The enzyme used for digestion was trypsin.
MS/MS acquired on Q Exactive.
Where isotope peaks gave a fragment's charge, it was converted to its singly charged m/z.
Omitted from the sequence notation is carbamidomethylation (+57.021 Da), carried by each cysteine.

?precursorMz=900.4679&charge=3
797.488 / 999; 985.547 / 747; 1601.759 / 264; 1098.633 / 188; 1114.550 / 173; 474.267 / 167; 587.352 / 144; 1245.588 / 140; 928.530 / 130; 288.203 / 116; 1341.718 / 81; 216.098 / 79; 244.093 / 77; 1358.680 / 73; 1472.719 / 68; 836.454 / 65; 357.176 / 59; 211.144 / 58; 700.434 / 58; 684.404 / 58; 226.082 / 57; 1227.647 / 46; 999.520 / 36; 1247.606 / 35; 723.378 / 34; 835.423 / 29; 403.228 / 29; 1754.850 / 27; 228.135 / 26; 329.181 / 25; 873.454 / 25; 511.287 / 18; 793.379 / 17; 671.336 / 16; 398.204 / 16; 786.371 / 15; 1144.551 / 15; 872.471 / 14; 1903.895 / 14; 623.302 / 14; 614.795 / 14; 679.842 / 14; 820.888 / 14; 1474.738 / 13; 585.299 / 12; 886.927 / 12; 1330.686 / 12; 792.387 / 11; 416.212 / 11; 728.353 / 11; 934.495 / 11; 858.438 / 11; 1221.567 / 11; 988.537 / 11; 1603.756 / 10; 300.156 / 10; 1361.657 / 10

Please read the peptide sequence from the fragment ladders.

A precursor at m/z 900.4679 with charge 3+ means a neutral mass of 2698.382 Da.

With water plus a proton (19.018) as the starting point, the y ladder from the C-terminus reads:
y2 288.203: +269.185 = a gap that fits L/I + R (order open)
y3 403.228: +115.025 = D
y4 474.267: +71.039 = A
y5 587.352: +113.085 = L/I
y6 700.434: +113.082 = L/I
y7 797.488: +97.054 = P
y8 928.530: +131.042 = M
y9 985.547: +57.017 = G
y10 1098.633: +113.086 = L/I
y12 1341.718: +243.085 = a gap that fits D + Q, or E + N, or G + W (order open)
Going from the last y ion to the whole peptide (MH+): 1357.67 = residues left unassigned

b ladder from the N-terminus, baseline proton = 1.007:
b2 216.098: +215.091 = a gap that fits N + T, or Q + S (order open)
b3 329.181: +113.083 = L/I
b4 416.212: +87.031 = S
b ion 723.378: +307.166 = residues left unassigned
b ion 836.454: +113.076 = L/I
b ion 999.520: +163.066 = Y
b ion 1114.550: +115.030 = D
b ion 1245.588: +131.038 = M
b ion 1358.680: +113.092 = L/I
b ion 1472.719: +114.039 = N
b ion 1601.759: +129.040 = E

What the steps support is (215.091 Da)LS(307.166 Da)LYDMLNELGMPLLAD(269.185 Da); they leave the rest open. Leu and Ile weigh the same, so both are written L.

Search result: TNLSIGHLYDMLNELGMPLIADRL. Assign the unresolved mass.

TN accounts for the 215.091 gap (calc. 215.091).
IGH accounts for the 307.166 gap (calc. 307.164).
RL accounts for the 269.185 gap (calc. 269.185).
Calculated mass 2698.382 Da; observed 2698.382 Da.

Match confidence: high, 99%
Ion assignments: 211.14 is int(PL), 216.10 is b2, 226.08 is int(NE-H2O), 228.14 is int(NL), 244.09 is int(NE), 288.20 is y2, 300.16 is int(ELG), 329.18 is b3, 357.18 is int(LNE), 398.20 is b4-H2O, 403.23 is y3, 416.21 is b4, 474.27 is y4, 511.29 is b5-H2O, 587.35 is y5, 623.30 is b11++, 679.84 is b12++, 700.43 is y6, 723.38 is b7, 728.35 is b13-NH3++, 792.39 is b14-H2O++, 797.49 is y7, 836.45 is b8, 928.53 is y8, 985.55 is y9, 999.52 is b9, 1098.63 is y10, 1114.55 is b10, 1245.59 is b11, 1330.69 is a12, 1341.72 is y12, 1358.68 is b12, 1472.72 is b13, 1601.76 is b14, 1754.85 is b16-NH3